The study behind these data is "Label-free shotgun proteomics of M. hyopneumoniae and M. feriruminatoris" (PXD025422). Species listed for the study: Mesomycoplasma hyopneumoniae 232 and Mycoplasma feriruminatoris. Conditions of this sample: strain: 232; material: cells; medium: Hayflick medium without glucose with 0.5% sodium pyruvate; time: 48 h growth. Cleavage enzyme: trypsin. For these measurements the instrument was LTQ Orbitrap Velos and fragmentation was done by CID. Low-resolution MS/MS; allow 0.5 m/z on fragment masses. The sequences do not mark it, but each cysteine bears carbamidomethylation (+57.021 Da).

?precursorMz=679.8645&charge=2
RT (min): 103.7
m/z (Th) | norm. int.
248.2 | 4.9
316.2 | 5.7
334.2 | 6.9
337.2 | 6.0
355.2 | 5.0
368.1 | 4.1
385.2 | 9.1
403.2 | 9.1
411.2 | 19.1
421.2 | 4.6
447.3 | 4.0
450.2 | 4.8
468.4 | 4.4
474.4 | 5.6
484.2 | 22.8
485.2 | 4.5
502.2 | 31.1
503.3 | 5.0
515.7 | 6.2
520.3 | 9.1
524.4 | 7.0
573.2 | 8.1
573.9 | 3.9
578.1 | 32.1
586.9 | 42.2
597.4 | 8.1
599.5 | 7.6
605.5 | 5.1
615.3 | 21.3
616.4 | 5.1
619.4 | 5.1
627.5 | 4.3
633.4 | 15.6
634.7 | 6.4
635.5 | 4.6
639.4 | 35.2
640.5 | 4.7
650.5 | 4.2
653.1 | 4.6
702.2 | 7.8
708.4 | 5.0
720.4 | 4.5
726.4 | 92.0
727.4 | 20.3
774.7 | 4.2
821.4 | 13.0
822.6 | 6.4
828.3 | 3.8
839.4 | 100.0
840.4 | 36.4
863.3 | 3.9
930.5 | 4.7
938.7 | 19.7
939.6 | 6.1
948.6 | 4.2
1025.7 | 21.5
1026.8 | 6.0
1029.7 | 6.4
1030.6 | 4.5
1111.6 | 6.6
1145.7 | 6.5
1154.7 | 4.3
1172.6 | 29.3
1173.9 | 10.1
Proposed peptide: SVFSVLSDLYTK 99%
Modified residues: none
Error: +1.1 ppm
Explained intensity: 74%
Protein: ABC transporter substrate-binding protein PnrA-like domain-containing protein (mhp623, Q5ZZT4)
Residues whose order the peaks leave open: S1-V2, T11-K12
Fragment ions:
248.2  y2
316.2  b3-H2O
334.2  b3
403.2  b4-H2O
411.2  y3
421.2  b4
502.2  b5-H2O
503.3  b5-H2O isotope
520.3  b5
524.4  y4
586.9  y10 2+
615.3  b6-H2O
616.4  b6-H2O isotope
633.4  b6
639.4  y5
640.5  y5 isotope
708.4  y6-H2O
720.4  b7
726.4  y6
727.4  y6 isotope
821.4  y7-H2O
822.6  y7-H2O isotope
839.4  y7
840.4  y7 isotope
930.5  b9-H2O
938.7  y8
939.6  y8 isotope
948.6  b9
1025.7  y9
1026.8  y9 isotope
1111.6  b10
1154.7  y10-H2O
1172.6  y10